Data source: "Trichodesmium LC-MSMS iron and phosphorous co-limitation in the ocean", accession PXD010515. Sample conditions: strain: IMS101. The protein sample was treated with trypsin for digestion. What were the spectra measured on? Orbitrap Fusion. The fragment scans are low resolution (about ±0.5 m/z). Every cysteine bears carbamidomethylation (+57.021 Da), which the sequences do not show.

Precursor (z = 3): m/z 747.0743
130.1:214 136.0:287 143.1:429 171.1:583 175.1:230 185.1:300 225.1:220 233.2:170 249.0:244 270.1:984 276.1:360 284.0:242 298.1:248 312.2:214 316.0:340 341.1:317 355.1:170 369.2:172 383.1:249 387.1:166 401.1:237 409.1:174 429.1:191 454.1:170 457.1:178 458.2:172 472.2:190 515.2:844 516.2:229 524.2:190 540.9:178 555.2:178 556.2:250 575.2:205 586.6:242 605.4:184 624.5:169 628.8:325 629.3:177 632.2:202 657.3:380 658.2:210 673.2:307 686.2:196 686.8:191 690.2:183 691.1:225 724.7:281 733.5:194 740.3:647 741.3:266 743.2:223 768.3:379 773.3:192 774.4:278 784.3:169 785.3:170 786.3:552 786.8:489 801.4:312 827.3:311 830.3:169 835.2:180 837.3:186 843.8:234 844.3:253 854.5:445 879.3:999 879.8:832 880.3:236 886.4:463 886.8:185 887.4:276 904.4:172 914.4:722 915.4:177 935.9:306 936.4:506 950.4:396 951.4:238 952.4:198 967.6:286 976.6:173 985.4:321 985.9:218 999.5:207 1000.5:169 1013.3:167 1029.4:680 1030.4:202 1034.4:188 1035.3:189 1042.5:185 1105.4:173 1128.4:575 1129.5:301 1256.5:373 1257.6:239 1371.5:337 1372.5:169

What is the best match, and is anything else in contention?
1. GLVVIADSLDKVDSSPKPWGR 99%

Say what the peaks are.
175.1 y1 | 515.2 y4 | 740.3 y6 | 827.3 y7 | 914.4 y8 | 1029.4 y9 | 1128.4 y10 | 1256.5 y11 | 628.8 y11++ | 1371.5 y12 | 686.2 y12++ | 743.2 y13++ | 786.3 y14++ | 844.3 y15++ | 879.3 y16++ | 936.4 y17++ | 624.5 y17+++ | 985.4 y18++ | 657.3 y18+++ | 171.1 b2 | 270.1 b3 | 369.2 b4 | 143.1 a2 | 516.2 y4 isotope | 741.3 y6 isotope | 915.4 y8 isotope | 1030.4 y9 isotope | 1129.5 y10 isotope | 1257.6 y11 isotope | 1372.5 y12 isotope

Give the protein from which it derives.
Uncharacterized protein (Tery_3933, Q10XR0), residues 252 to 272.

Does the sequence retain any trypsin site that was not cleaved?
1 in total, after K11.

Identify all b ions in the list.
b2, b3 and b4.

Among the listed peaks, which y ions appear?
y1, y4, y6, y7, y8, y9, y10, y11, y12, y13, y14, y15, y16, y17 and y18.